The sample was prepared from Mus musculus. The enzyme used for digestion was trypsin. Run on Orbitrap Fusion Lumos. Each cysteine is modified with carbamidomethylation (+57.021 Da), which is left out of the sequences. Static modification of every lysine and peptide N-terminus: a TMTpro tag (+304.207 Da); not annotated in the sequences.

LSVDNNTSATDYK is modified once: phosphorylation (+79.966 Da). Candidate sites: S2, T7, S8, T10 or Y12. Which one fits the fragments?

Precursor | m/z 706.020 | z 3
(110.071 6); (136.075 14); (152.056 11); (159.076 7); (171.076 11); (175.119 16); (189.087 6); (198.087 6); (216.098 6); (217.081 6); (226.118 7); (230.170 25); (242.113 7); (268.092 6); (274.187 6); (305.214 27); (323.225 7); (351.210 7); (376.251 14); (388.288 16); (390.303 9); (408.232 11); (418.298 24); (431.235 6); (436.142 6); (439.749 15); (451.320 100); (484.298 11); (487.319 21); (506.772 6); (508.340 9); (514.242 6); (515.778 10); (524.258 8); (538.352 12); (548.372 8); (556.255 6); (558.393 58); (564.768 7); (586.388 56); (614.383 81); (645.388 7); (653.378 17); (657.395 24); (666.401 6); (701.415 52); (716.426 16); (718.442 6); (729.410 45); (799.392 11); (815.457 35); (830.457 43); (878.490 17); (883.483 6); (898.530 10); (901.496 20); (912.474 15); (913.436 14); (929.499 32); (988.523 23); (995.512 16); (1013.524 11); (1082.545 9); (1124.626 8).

Fits S2, not T7: b_4 at 799.392 and b_5 at 913.436. b_4 at 799.392, b_5 at 913.436 and y_6 at 988.523 can be explained by S2 but not by S8. The ions y_4 at 830.457, y_5 at 901.496 and y_6 at 988.523 fit S2 and not T10. Modified at S2: LS[Phospho]VDNNTSATDYK.

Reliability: 0.99
Assigned peaks: 451.320 (y_1), 614.383 (y_2), 729.410 (y_3), 830.457 (y_4), 901.496 (y_5), 988.523 (y_6), 418.298 (b_1), 799.392 (b_4), 913.436 (b_5), 883.483 (y_5-H2O), 487.319 (b_2-H3PO4), 586.388 (b_3-H3PO4), 701.415 (b_4-H3PO4), 815.457 (b_5-H3PO4), 929.499 (b_6-H3PO4), 390.303 (a_1), 159.076 (int SA), 171.076 (int TS-H2O), 189.087 (int TS), 198.087 (int NT-H2O), 216.098 (int NT), 217.081 (int TD), 136.075 (imm. Y), 305.214 (intact tag)